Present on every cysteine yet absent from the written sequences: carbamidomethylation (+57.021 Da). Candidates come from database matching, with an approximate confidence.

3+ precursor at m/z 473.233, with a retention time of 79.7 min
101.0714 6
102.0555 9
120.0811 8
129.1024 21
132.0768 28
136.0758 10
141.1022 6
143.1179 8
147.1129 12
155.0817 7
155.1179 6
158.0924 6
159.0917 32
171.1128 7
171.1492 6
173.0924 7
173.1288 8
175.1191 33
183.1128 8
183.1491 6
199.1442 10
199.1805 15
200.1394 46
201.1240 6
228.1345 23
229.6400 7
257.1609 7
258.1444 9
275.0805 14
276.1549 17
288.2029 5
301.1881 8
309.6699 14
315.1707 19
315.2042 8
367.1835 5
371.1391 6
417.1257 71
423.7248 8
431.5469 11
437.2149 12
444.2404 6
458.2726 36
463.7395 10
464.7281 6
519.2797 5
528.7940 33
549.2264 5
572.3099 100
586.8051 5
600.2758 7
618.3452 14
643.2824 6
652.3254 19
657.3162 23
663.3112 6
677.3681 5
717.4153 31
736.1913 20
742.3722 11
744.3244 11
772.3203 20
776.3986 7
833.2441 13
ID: NCSLPLDRETGR 0.99
Theoretical neutral mass: 1416.6780 Da | Explained intensity: 26% | Bonds covered: 7 of 11 | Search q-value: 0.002 | Residues the ladder does not order: L4-P5, R8-G11
Assigned peaks:
175.1191 → y_1
309.6699 → y_5^2
367.1835 → y_6^2
423.7248 → y_7^2
528.7940 → y_9^2
572.3099 → y_10^2
652.3254 → y_11^2
275.0805 → b_2
158.0924 → y_1-NH3
463.7395 → y_8-NH3^2
102.0555 → imm. E

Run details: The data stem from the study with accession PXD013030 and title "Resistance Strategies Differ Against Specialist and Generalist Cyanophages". Protease used: trypsin. Acquisition details: instrument Q Exactive, fragmentation HCD.